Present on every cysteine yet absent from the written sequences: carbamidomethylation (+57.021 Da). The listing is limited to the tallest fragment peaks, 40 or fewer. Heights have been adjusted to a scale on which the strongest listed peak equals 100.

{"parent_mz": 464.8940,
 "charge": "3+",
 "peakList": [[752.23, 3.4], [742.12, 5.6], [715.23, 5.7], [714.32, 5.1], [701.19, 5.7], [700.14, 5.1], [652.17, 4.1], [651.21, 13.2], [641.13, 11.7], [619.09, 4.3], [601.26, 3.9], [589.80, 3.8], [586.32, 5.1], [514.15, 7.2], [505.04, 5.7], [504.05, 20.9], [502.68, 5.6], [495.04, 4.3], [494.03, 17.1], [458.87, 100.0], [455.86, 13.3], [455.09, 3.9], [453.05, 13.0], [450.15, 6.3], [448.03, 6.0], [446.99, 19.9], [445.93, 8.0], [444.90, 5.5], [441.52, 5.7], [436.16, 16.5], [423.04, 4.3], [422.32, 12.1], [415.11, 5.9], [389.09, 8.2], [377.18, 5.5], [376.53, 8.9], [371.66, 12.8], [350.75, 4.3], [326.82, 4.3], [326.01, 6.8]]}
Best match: HWGIFTFDGNAK
Confidence: 90%
Next best: n/a
Calculated monoisotopic mass: 1391.6622 Da | Matched intensity: 61% | Protein: glucan endo-1,3-beta-D-glucosidase (KP509_33G048900, A0A8T2QPE7) | Residues: 339-350
Fragment ions:
y4	389.09
y5	504.05
y6	651.21
y6 2+	326.01
y7	752.23
y7 2+	376.53
y8 2+	450.15
b4	494.03
b5	641.13
b6	742.12
b6 2+	371.66
b8 2+	502.68
b7-H2O 2+	436.16
precursor-H2O 3+	458.87
b4 isotope	495.04
y5 isotope	505.04
y6 isotope	652.17

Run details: The sample under study is from Ceratopteris richardii. The sample: run type: fraction series; material: frond extract; extract: native extract, size exclusion chromatography. Enzymatic digestion was performed using trypsin. Which instrument? Orbitrap Fusion. Expect fragment mass errors of up to 0.5 m/z.